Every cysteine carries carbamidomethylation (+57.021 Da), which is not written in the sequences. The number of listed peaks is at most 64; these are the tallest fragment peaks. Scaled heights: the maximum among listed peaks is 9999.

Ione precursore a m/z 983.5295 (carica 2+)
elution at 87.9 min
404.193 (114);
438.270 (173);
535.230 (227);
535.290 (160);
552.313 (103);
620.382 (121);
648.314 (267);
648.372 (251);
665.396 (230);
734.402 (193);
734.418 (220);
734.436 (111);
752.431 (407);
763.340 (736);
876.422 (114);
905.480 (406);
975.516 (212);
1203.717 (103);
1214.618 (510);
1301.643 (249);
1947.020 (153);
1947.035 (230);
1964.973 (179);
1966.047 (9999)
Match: VGPALNLSPQLIN[+0.9840]LMNDR (0.99)
PTMs: deamidation on N13 | Calculated mass: 1965.0353 Da | Precursor error: +4.6 ppm | Intensity explained: 92% | From protein: Uncharacterized protein (A0A6M4B741) | Neutral mass: 1965.044 Da | Order not fixed by the main ion series: V1-G2, P3-L5, P9-L11, N16-R18
Fragment ions:
404.193 (114) y(3);
438.270 (173) b(5);
535.230 (227) y(4);
535.290 (160) b(6)-NH3;
552.313 (103) b(6);
620.382 (121) ?;
648.314 (267) y(5);
648.372 (251) b(7)-NH3;
665.396 (230) b(7);
734.402 (193) ?;
734.418 (220) b(8)-H2O;
734.436 (111) ?;
752.431 (407) b(8);
763.340 (736) y(6);
876.422 (114) y(7);
905.480 (406) y(16)²⁺;
975.516 (212) ?;
1203.717 (103) b(12);
1214.618 (510) y(10);
1301.643 (249) y(11);
1947.020 (153) ?;
1947.035 (230) ?;
1964.973 (179) ?;
1966.047 (9999) precursor

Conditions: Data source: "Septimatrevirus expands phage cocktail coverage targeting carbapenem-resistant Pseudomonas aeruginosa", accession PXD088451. Enzyme used for proteolysis: trypsin. Measurements were performed with timsTOF HT as the instrument.